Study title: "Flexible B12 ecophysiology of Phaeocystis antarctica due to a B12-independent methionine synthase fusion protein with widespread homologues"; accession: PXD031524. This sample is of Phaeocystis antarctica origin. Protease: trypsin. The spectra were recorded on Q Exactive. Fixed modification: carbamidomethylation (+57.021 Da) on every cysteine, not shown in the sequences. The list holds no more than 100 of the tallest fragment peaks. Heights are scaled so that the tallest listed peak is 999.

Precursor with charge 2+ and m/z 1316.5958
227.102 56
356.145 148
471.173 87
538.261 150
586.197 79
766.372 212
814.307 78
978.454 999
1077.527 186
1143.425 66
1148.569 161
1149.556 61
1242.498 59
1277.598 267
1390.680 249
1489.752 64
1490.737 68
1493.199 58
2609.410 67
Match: AIDEPEEDDEVIEAVPDLDYAER, 90%
PTMs: none | Chemical formula: C112H170N26O47 | Monoisotopic mass: 2631.1712 Da | Mass error: +2.2 ppm | Cleavages seen: 7 of 22 | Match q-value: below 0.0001 | From protein: Transglutaminase-like domain-containing protein (PANT1444_LOCUS22086, A0A7S0NGR1) | Species: Phaeocystis antarctica | Measured neutral mass: 2631.177 Da | Stretches of unproven order: A1-E10, E13-A14, P16-D17, L18-D19, Y20-R23
Fragment matches:
m/z 538.261: y4
m/z 766.372: y6
m/z 978.454: y8
m/z 1077.527: y9
m/z 1277.598: y11
m/z 1390.680: y12
m/z 1489.752: y13
m/z 1143.425: b10
m/z 1242.498: b11
m/z 227.102: internal-EP
m/z 356.145: internal-EPE
m/z 471.173: internal-DEPE
m/z 586.197: internal-PEEDD